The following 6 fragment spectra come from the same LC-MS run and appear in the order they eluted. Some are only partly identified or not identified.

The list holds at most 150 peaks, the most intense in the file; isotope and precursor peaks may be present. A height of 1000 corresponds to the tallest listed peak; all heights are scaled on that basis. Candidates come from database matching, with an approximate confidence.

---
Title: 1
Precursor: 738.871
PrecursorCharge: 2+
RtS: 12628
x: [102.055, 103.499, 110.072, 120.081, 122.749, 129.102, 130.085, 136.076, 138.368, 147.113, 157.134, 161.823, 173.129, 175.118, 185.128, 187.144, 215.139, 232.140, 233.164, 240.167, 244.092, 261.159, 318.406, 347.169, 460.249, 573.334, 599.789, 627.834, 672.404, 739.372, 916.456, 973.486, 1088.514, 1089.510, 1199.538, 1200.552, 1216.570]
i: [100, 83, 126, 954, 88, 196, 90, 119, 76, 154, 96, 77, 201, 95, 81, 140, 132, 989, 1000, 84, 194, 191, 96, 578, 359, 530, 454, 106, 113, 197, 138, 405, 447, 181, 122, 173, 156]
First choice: FLQDGDEVIIN(deam)GR
Confidence in the match: 0.99
Monoisotopic mass: 1475.7256 Da
Residues whose order the peaks leave open: F1-L2, D6-E7
Peak annotations: imm E 102.055; imm F 120.081; y1 175.118; y2 232.140; a2 233.164; internal-QD 244.092; b2 261.159; y3 347.169; y4 460.249; y5 573.334; y11-H2O++ 599.789; y6 672.404; y8 916.456; y9 973.486; y10 1088.514; y10 M+1 1089.510; y11-NH3 1199.538; y11-NH3 M+1 1200.552; y11 1216.570

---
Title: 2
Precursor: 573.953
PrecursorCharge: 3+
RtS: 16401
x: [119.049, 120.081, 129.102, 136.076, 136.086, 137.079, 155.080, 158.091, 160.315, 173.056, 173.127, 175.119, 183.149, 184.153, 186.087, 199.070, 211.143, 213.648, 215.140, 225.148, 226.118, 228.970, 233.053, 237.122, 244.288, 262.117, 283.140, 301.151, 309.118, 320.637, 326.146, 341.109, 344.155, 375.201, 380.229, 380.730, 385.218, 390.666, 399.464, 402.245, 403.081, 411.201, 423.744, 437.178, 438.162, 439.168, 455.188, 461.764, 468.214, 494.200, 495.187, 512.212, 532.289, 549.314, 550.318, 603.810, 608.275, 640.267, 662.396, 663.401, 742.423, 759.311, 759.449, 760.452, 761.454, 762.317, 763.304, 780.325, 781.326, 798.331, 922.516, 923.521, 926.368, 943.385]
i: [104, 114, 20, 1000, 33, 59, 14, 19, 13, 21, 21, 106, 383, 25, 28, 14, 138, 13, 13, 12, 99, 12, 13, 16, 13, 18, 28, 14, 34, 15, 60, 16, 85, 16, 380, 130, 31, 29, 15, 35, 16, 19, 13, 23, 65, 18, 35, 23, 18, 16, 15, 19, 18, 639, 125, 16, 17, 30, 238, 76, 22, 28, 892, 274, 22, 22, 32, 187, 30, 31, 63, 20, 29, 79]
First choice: N(deam)GGPQGQGTYPIFNLR
Confidence in the match: 0.98
Monoisotopic mass: 1718.8376 Da
Residues whose order the peaks leave open: N1-G2, G3-Q5, G8-T9, N14-L15
Peak annotations: imm F 120.081; imm Y 136.076; imm Y M+1 137.079; internal-GP 155.080; y1-NH3 158.091; b2 173.056; y1 175.119; internal-PI-CO 183.149; internal-PI-CO M+1 184.153; internal-QG 186.087; internal-PI 211.143; internal-PQ 226.118; internal-FN 262.117; internal-GPQ 283.140; b4-H2O 309.118; internal-GQGT 344.155; internal-IFN 375.201; y6++ 380.229; y6++ M+1 380.730; y3-NH3 385.218; y3 402.245; internal-PQGQ 411.201; b5-H2O 437.178; b5-NH3 438.162; b5-NH3 M+1 439.168; b5 455.188; y7++ 461.764; b6-H2O 494.200; b6-NH3 495.187; b6 512.212; y4-NH3 532.289; y4 549.314; y4 M+1 550.318; b7 640.267; y5 662.396; y5 M+1 663.401; y6-NH3 742.423; y6 759.449; y6 M+1 760.452; y6 M+2 761.454; b9-H2O 780.325; b9-H2O M+1 781.326; b9 798.331; y7 922.516; y7 M+1 923.521; b10-H2O 943.385

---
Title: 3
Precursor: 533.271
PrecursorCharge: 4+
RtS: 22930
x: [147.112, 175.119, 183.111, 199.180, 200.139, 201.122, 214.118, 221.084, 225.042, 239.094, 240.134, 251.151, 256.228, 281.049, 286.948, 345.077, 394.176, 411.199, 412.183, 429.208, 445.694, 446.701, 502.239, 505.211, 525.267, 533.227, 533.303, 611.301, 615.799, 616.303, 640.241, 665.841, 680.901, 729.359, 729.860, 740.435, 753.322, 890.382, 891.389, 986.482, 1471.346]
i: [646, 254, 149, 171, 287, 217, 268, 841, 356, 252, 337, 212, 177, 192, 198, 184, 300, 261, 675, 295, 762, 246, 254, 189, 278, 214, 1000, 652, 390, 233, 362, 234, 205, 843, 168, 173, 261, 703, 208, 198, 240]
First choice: QKGDIEGAVNLLHLMDSC(cam)K via the M+2 peak
Confidence in the match: 0.99
Monoisotopic mass: 2127.0453 Da
Residues whose order the peaks leave open: Q1-D4, I5-E6, G7-V9, N10-L11, M15-D16, S17-C18
Peak annotations: y1 147.112; internal-VN 214.118; b2-NH3 240.134; internal-LH 251.151; y3 394.176; b4-H2O 411.199; b4-NH3 412.183; b4 429.208; y7++ 445.694; y8++ 502.239; b5-NH3 525.267; y10++ 615.799; y10++ M+1 616.303; y5 640.241; y13++ 729.359; y13++ M+1 729.860; y6 753.322; y7 890.382; y7 M+1 891.389

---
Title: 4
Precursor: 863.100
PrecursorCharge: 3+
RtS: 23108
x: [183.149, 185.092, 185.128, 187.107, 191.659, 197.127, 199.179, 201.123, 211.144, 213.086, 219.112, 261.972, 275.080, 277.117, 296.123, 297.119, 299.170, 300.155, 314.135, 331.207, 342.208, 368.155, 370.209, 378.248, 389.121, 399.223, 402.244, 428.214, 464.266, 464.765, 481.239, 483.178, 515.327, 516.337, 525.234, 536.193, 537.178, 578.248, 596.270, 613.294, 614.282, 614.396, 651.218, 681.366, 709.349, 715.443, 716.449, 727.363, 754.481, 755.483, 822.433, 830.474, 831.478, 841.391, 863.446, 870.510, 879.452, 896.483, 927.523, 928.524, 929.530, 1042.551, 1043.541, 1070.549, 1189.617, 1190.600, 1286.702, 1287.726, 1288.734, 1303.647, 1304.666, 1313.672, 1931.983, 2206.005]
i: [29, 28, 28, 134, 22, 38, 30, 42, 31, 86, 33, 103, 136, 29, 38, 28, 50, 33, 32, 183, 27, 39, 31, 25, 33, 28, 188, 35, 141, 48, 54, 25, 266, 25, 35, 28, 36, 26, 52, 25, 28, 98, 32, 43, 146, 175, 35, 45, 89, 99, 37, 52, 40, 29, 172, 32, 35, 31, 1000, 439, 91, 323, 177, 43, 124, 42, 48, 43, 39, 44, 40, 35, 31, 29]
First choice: LAN(deam)AGADIIGINC(cam)NFDPDTVLAGVR
Confidence in the match: 0.55
Peak annotations: internal-DP-CO 185.092; b2 185.128; internal-TV 201.123; internal-DP 213.086; internal-NC(cam) 275.080; internal-PDT-H2O 296.123; b3 300.155; internal-PDT 314.135; y3 331.207; internal-NC(cam)N 389.121; internal-DIIG 399.223; y4 402.244; b5 428.214; y9++ 464.266; y9++ M+1 464.765; b6-H2O 481.239; y5 515.327; internal-NC(cam)NF 536.193; internal-C(cam)NFD 537.178; b7-H2O 596.270; b7 614.282; y6 614.396; b8-H2O 709.349; y7 715.443; y7 M+1 716.449; b8 727.363; b9-H2O 822.433; y8 830.474; y8 M+1 831.478; b10-H2O 879.452; y9 927.523; y9 M+1 928.524; y9 M+2 929.530; y10 1042.551; y11 1189.617; y12 1303.647

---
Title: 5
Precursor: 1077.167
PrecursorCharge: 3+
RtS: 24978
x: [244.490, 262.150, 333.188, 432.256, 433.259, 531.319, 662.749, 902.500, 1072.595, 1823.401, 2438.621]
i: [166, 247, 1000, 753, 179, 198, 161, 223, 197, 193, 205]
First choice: AVGASASN(deam)FVEVANEMMEGTC(cam)GLEELVVASR via the M+1 peak
Confidence in the match: 0.30
Other possibilities: AVGASASNFVEVAN(deam)EMMEGTC(cam)GLEELVVASR via the M+1 peak, probability 0.30
Peak annotations under the best match: y2 262.150; y3 333.188; y4 432.256; y4 M+1 433.259; y5 531.319; y8 902.500; y10 1072.595

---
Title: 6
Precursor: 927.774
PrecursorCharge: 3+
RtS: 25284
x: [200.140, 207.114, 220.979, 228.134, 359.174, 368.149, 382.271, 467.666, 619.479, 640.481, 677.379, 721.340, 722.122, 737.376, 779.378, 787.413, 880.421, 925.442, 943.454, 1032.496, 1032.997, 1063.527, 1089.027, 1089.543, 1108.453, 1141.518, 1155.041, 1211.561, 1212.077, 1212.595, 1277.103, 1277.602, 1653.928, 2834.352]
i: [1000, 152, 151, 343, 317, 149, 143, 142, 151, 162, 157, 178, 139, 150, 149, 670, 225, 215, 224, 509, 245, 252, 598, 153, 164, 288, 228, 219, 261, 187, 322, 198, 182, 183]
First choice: NLMNMLSIWEDIFTEPGLDDRDR via the M+1 peak
Confidence in the match: 0.60
Peak annotations: a2 200.140; b2 228.134; b3 359.174; y8-H2O 925.442; y8 943.454; y17++ 1032.496; y17++ M+1 1032.997; y18++ 1089.027; y20++ 1211.561; y21++ 1277.103; y21++ M+1 1277.602

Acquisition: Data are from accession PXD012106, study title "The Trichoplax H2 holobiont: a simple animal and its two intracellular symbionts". Sample organism: Trichoplax sp. H2. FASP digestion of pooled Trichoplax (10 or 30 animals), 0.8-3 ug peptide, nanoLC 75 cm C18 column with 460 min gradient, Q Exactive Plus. Proteolysis was carried out with trypsin. These are HCD spectra.